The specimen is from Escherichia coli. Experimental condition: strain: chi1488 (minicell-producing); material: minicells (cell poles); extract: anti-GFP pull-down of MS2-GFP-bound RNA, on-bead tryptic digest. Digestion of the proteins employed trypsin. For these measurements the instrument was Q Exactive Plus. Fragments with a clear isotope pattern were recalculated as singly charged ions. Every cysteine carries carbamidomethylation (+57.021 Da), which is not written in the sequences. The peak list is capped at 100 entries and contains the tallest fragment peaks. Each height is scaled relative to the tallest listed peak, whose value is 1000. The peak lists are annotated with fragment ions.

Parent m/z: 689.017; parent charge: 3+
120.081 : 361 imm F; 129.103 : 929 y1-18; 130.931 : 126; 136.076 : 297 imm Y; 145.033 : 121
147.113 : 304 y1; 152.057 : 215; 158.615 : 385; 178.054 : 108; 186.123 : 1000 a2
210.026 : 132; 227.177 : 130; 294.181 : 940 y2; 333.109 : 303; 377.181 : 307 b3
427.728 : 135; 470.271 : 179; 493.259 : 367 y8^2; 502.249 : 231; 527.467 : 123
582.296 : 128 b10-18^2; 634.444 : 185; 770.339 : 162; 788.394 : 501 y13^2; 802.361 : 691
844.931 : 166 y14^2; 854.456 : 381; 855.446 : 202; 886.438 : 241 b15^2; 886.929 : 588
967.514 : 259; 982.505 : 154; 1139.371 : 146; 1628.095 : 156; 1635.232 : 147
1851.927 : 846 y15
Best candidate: NVYIKEAFDTGVRYDFK - strong, 90%
Modifications: none; Molecular formula: C96H141N23O28; Calculated mass: 2064.0316 Da; Residues the ladder does not order: N1-V2, K5-D9, T10-D15